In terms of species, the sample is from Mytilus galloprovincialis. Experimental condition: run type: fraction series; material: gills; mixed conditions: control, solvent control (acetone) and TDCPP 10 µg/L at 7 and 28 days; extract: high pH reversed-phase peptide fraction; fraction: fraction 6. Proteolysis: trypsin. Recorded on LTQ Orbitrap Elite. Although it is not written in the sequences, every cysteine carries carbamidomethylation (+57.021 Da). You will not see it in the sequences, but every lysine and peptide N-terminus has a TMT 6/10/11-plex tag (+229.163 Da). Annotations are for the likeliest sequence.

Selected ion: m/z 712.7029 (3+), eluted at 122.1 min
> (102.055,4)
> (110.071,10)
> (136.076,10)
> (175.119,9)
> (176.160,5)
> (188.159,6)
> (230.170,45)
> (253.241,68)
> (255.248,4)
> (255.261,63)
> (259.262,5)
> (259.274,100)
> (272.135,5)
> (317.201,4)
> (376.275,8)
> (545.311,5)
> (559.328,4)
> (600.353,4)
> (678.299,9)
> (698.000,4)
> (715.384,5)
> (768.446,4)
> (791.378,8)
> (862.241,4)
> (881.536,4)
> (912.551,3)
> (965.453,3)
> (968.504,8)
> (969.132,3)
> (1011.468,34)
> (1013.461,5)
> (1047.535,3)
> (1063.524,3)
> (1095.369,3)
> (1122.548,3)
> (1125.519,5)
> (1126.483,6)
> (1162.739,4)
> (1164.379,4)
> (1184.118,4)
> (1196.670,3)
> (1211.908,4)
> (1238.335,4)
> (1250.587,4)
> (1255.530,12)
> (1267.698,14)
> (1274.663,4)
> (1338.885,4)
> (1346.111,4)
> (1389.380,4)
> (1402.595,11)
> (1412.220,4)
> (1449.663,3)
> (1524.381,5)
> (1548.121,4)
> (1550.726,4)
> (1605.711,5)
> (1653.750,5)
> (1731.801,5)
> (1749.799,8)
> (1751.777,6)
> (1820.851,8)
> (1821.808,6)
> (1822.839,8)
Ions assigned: 175.119 y1, 678.299 y6, 791.378 y7, 1011.468 y9, 1126.483 y10, 1255.530 y11, 1402.595 y12, 272.135 y2-NH3, 102.055 imm. E, 136.076 imm. Y, 230.170 whole tag
Ranked matches:
  FKFEDGYISCAANR 99%
Calculated mass: 2135.0876 Da
Precursor error: -0.3 ppm
Matched intensity: 24%
Cleavages seen: 7 of 13
Protein: Doublecortin domain-containing protein (MGAL_10B034924, A0A8B6HHC7)
Residues: 141-154
Measured neutral mass: 2135.087 Da